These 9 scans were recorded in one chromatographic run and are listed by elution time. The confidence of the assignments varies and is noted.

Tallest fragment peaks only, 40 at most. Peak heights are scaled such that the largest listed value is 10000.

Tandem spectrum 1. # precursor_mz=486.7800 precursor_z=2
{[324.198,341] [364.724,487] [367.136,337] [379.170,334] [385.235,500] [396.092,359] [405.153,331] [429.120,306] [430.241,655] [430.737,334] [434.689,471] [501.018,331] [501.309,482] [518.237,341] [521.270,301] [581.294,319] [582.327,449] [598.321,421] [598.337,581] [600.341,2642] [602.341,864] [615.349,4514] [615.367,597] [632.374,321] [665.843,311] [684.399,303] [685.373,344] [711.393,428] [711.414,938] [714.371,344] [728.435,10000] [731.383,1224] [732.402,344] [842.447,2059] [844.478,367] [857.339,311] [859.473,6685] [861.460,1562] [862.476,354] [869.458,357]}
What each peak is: {"501.309": "y4+", "615.349": "y5+", "728.435": "y6+", "364.724": "y6++", "859.473": "y7+", "430.241": "y7++", "598.321": "y5-NH3+", "711.414": "y6-NH3+", "842.447": "y7-NH3+"}
Call: IMLNRPTK (prob. 0.80)

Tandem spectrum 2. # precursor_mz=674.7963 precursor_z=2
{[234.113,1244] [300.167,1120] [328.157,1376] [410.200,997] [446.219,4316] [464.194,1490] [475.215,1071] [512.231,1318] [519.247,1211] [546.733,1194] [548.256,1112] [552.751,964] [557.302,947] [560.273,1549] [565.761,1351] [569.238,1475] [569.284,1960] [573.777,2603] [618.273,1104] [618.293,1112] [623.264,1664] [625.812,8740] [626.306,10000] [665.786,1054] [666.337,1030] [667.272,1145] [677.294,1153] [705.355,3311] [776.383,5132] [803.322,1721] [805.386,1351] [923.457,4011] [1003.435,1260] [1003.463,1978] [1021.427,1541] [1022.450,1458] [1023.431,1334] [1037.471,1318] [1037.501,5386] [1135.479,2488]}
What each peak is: nothing assigned
Call: no reliable match

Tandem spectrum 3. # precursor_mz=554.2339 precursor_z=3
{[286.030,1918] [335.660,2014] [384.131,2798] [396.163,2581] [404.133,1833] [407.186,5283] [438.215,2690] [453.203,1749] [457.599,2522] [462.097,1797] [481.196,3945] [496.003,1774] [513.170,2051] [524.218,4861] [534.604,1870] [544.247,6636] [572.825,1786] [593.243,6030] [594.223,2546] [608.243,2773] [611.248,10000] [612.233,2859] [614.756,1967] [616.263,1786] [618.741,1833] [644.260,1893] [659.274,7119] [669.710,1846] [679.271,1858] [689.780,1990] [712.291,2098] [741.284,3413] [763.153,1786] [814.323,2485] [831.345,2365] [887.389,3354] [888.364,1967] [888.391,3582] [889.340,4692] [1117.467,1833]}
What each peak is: nothing assigned
Call: none found

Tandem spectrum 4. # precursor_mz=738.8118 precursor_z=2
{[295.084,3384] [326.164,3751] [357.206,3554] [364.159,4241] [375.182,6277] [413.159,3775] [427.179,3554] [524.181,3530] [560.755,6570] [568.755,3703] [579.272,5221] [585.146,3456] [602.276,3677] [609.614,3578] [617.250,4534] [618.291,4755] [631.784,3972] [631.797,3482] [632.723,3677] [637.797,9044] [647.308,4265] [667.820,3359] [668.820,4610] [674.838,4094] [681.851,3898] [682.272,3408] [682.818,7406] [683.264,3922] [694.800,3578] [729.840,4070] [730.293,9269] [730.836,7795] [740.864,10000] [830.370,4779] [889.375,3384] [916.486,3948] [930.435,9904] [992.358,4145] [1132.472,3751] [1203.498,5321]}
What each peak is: nothing assigned
Call: unknown

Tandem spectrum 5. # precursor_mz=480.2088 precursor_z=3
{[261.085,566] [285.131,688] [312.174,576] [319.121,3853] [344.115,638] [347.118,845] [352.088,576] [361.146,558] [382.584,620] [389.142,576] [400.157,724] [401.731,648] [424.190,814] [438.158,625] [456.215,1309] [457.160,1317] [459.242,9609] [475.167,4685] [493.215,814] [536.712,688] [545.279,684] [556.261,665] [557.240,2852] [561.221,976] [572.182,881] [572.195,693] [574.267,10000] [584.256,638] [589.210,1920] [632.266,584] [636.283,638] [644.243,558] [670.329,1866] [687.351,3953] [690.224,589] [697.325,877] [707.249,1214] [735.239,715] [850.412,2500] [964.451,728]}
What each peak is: nothing assigned
Call: unassigned

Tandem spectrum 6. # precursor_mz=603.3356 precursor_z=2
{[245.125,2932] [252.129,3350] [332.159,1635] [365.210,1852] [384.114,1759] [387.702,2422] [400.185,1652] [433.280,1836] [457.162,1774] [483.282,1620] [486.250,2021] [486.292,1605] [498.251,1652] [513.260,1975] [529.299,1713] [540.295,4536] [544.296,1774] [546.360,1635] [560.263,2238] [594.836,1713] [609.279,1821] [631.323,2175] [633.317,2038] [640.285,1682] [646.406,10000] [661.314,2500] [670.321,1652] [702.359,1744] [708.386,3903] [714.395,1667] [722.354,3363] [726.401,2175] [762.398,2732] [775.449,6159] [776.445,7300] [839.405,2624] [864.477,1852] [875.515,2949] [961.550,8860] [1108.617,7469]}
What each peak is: {"646.406": "y6+", "775.449": "y7+", "961.550": "y9+", "1108.617": "y10+", "245.125": "b2+", "332.159": "b3+", "560.263": "b5+", "661.314": "b6+", "633.317": "a6+"}
Call: PFSVETLTLAK (prob. 0.85)
Residues the ladder does not order: L7-K11

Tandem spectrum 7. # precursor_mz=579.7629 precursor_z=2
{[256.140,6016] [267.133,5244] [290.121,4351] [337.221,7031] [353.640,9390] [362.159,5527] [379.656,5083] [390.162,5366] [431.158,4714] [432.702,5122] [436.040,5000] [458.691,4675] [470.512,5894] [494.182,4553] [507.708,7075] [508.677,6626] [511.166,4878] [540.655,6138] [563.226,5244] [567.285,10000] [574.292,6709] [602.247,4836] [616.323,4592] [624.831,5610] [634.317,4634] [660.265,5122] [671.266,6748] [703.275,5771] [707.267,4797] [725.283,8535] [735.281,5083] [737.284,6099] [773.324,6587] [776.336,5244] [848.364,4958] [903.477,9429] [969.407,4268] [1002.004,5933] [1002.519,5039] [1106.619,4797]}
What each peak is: nothing assigned
Call: no peptide assigned

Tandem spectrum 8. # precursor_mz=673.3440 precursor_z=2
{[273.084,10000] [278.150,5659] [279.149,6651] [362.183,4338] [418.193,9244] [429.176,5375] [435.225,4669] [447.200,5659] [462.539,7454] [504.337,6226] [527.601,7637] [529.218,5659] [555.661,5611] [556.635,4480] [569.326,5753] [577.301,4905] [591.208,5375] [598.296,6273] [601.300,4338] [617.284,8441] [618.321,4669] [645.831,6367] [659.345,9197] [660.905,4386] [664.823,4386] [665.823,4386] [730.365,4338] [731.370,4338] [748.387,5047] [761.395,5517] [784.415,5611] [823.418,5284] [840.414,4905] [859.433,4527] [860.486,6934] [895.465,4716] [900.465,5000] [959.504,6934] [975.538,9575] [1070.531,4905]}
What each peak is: nothing assigned
Call: unidentified

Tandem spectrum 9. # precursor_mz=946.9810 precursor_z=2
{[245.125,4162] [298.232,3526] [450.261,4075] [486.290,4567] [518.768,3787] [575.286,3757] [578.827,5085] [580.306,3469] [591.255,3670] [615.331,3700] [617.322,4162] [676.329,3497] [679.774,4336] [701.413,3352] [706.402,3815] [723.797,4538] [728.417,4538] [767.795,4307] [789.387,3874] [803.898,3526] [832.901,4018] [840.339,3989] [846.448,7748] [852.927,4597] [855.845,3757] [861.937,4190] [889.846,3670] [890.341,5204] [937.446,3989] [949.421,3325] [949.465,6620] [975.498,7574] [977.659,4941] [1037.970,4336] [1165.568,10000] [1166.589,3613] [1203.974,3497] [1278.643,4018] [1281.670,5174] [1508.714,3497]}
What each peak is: nothing assigned
Call: unknown

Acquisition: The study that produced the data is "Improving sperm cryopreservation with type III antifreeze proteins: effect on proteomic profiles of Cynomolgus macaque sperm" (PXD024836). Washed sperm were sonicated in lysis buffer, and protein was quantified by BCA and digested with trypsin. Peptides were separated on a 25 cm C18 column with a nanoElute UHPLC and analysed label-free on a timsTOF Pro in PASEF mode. Recorded for this sample: organism: Macaca fascicularis; material: sperm. The proteins had been digested by trypsin. MS used: timsTOF Pro.